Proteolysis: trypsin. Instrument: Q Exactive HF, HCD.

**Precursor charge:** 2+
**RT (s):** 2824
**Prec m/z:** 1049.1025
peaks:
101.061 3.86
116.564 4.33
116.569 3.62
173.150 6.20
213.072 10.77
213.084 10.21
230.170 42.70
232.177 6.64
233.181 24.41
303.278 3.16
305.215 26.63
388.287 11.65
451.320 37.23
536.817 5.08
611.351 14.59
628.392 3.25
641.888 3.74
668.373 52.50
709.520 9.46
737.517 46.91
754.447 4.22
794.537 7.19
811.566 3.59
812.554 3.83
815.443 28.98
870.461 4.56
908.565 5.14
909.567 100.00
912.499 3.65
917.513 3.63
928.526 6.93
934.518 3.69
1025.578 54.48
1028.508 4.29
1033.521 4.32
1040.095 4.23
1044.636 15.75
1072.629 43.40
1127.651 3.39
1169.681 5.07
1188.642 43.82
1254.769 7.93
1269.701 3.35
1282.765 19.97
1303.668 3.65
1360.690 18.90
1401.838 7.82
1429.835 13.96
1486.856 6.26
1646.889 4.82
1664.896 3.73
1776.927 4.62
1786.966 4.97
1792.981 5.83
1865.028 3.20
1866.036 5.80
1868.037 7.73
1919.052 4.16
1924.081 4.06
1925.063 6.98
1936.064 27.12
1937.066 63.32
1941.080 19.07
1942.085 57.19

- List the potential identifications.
  (tmtpro)-K(tmtpro)GDYPLFGC(cam)K(tmtpro)
Reliability: 0.99
Could also be: n/a

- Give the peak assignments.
  305.215	cleaved tag
451.320	y1
611.351	y2
641.888	b6²⁺
668.373	y3
709.520	a1
737.517	b1
794.537	b2
815.443	y4
909.567	b3
928.526	y5
1025.578	y6
1040.095	p-H2O²⁺
1044.636	a4
1072.629	b4
1169.681	b5
1188.642	y7
1254.769	a6
1282.765	b6
1303.668	y8
1360.690	y9
1401.838	a7
1429.835	b7
1486.856	b8
1646.889	b9

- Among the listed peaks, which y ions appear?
  y1, y2, y3, y4, y5, y6, y7, y8 and y9.